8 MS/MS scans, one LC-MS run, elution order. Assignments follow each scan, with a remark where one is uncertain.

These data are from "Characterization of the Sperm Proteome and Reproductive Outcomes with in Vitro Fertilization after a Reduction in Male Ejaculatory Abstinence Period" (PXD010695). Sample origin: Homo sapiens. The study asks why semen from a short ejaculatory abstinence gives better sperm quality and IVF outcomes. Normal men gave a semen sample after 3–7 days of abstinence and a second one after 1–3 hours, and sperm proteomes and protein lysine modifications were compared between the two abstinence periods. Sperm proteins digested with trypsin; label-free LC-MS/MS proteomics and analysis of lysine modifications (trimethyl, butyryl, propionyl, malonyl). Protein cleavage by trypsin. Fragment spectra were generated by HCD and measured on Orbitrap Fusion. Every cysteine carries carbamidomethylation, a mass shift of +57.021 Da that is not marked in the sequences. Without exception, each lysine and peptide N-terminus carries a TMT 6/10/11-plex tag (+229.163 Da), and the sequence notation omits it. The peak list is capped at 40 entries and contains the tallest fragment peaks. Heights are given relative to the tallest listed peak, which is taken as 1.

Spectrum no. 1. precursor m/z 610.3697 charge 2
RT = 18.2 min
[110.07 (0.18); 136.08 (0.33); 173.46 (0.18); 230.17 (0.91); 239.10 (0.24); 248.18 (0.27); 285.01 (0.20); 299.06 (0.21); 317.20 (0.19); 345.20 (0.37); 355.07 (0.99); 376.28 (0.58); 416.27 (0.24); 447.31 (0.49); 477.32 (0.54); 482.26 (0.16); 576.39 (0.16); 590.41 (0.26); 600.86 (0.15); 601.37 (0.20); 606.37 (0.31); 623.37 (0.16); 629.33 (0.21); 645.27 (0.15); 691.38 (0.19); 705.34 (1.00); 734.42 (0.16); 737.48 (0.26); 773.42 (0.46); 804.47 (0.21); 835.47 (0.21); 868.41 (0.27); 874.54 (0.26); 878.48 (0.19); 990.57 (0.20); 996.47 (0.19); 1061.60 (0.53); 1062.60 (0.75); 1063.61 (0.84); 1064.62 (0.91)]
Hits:
* SVDEIAK, probability 25%
Identified fragments: intact tag at 230.17 | b1 at 317.20 | y1 at 376.28 | b2 at 416.27 | y2 at 447.31 | b5 at 773.42 | y5 at 804.47

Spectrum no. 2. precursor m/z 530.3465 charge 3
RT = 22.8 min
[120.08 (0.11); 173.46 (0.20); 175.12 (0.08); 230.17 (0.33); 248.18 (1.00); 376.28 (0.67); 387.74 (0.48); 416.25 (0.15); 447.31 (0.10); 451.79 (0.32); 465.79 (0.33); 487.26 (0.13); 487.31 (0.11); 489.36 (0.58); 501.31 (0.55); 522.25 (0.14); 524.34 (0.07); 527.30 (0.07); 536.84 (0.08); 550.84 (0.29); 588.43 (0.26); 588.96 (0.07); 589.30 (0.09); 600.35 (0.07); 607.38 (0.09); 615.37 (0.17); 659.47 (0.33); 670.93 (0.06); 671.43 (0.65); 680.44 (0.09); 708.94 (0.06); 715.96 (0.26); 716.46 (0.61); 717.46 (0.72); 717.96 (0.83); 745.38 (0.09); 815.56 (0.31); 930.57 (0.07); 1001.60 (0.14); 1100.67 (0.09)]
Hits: no reliable match

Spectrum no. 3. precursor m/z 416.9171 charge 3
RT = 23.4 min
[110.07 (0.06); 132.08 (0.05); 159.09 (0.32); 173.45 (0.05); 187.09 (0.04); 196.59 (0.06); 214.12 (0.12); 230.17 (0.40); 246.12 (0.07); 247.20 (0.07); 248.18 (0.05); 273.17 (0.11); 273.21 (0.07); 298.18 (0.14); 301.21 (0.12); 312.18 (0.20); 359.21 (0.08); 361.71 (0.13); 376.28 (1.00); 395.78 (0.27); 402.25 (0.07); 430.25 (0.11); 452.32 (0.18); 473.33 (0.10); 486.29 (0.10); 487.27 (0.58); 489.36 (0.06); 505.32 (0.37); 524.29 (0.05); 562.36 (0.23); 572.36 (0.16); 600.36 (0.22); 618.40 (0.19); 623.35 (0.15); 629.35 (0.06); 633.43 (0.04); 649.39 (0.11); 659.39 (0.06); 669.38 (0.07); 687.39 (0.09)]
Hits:
* EAGLSWK, probability 90%
Chemical formula: C52[13C]8H95N11[15N]2O15
Calculated mass: 1247.7280 Da
Error: +1.2 ppm
Matched intensity: 56%
Identified fragments: imm(W) at 159.09 | intact tag at 230.17 | y2-NH3++ at 273.17 | b1 at 359.21 | y1 at 376.28 | a2 at 402.25 | b2 at 430.25 | b3 at 487.27 | y2 at 562.36 | a4 at 572.36 | b4 at 600.36 | y3 at 649.39 | a5 at 659.39 | b5-H2O at 669.38 | b5 at 687.39

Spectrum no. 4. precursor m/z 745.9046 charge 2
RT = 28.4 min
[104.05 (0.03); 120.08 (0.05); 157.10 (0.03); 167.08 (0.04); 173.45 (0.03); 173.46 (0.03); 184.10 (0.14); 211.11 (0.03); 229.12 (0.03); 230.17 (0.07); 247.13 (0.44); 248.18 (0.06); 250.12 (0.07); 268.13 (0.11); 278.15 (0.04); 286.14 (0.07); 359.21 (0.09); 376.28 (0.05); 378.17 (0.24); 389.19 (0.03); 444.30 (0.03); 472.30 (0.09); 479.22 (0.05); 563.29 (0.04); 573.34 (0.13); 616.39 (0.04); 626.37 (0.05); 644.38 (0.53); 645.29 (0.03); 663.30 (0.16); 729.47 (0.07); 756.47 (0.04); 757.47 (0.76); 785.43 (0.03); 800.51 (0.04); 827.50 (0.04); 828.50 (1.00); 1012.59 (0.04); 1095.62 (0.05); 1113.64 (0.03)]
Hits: none found

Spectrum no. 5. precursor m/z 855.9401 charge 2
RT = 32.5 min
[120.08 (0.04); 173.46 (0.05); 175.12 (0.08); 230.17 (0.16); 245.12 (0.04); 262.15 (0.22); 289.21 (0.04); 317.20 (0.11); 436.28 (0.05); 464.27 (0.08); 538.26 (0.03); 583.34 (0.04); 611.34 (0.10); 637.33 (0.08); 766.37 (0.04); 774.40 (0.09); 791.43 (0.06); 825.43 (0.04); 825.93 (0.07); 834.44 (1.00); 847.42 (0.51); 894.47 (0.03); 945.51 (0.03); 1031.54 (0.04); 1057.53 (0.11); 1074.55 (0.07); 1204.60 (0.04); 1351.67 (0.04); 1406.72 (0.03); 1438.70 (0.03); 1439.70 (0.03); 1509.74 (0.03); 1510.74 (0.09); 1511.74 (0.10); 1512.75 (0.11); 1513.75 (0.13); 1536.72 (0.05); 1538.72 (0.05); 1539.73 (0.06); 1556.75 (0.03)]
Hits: no reliable match

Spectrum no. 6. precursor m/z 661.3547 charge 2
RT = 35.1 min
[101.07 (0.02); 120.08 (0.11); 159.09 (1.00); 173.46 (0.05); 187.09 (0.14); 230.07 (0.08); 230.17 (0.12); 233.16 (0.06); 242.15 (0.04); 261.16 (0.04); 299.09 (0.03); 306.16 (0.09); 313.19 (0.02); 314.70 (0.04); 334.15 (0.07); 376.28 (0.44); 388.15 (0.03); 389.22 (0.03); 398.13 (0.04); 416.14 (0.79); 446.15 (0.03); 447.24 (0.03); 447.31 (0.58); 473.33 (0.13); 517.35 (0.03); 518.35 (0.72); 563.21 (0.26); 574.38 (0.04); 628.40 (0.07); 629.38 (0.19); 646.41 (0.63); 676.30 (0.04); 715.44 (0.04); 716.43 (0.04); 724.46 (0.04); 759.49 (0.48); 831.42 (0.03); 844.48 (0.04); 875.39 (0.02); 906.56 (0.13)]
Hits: unassigned

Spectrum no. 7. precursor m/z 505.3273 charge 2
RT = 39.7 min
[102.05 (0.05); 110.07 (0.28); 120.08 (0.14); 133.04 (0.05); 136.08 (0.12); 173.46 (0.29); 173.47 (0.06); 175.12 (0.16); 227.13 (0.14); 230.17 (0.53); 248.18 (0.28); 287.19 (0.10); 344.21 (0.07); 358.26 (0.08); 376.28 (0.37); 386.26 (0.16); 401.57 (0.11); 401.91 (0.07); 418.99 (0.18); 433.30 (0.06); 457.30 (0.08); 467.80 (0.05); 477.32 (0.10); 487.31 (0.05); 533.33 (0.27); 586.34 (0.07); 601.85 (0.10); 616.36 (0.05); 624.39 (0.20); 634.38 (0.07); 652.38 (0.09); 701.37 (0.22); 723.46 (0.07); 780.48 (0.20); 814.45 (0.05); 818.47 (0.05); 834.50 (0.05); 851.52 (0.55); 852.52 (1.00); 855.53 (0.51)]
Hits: no reliable match

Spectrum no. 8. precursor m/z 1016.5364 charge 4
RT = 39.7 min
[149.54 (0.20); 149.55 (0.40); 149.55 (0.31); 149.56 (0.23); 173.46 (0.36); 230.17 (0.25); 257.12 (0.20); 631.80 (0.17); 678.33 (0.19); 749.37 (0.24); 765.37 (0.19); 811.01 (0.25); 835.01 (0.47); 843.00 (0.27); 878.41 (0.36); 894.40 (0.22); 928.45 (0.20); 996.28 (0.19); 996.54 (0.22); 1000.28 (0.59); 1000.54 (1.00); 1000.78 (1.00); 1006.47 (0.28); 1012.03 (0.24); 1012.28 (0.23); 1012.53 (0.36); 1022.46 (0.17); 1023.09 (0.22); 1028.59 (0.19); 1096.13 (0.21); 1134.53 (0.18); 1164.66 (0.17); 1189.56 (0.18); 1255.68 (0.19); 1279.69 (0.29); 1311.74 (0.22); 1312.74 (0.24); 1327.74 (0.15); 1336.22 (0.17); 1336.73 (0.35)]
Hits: unassigned